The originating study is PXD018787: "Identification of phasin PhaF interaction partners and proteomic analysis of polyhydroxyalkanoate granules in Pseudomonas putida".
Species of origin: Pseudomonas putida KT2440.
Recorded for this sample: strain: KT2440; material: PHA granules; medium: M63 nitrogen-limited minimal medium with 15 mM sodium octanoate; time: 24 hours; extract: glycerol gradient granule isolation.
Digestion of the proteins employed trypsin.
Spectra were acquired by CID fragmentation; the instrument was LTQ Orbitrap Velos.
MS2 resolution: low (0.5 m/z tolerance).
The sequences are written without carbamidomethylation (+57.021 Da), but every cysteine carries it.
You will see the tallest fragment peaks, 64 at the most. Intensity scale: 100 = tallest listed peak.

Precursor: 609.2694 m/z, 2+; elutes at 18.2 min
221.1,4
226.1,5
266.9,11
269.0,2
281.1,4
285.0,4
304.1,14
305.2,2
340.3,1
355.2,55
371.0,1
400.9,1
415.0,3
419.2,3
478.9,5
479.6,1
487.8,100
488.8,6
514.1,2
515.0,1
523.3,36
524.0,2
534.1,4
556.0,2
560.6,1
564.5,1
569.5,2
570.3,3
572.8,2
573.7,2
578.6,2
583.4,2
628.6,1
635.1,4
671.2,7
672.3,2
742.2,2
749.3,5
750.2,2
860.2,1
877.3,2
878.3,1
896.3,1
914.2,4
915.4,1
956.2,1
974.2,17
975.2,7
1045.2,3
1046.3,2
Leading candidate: ATAPQNTDDER
Match probability: 0.99
Other candidates: none found
PTMs: none; Precursor mass error: -6.4 ppm; Share of listed intensity explained: 61%; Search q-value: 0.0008; Protein match: Aspartyl/asparaginy/proline hydroxylase domain-containing protein (PP_4570, Q88E96); Residues: 248-258; Species: Pseudomonas putida; Observed mass: 1216.524 Da
Fragment assignments:
y8 2+	487.8
y9 2+	523.3
y8	974.2
y2	304.1
y8 M+1	975.2
y6	749.3
b3-H2O	226.1
y4	534.1
b9	914.2
y5	635.1
y9	1045.2
y3	419.2
y7	877.3
y10 2+	573.7
y6 M+1	750.2
y9 M+1	1046.3
b9 M+1	915.4
y7 M+1	878.3